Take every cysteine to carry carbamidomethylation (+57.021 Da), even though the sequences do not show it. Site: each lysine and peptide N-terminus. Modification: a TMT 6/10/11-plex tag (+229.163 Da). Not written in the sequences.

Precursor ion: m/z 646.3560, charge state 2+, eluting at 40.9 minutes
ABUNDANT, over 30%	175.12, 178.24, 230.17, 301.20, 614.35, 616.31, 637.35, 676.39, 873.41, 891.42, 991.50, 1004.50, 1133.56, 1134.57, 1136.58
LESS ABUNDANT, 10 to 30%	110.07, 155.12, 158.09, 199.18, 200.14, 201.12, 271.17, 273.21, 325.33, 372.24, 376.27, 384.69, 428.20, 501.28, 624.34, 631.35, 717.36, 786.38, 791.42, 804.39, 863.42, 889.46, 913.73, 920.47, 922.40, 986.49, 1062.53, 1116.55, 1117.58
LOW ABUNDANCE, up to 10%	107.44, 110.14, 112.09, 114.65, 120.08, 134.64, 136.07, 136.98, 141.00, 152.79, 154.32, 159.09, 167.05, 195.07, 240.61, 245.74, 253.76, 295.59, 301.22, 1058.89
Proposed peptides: {"AAEDTSSILR": 0.99}
Error: -0.6 ppm
Bond coverage: 9 of 9
Protein: Propionyl-CoA carboxylase alpha chain, mitochondrial (PCCA, A0ABI7WMW2)
Location: 667-676
Peak identities:
175.12 y1
676.39 y6
791.42 y7
920.47 y8
991.50 y9
301.20 b1
372.24 b2
501.28 b3
616.31 b4
717.36 b5
804.39 b6
891.42 b7
1004.50 b8
1117.58 b9
158.09 y1-NH3
271.17 y2-NH3
786.38 b6-H2O
873.41 b7-H2O
986.49 b8-H2O
273.21 a1
863.42 a7
637.35 p-H2O^2
201.12 int SI
112.09 immonium R-NH3
230.17 intact tag

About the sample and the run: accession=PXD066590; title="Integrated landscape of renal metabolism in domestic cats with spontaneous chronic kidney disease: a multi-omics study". The sample was obtained from Felis catus. Proteins were proteolysed with trypsin. MS used: Orbitrap Fusion Lumos.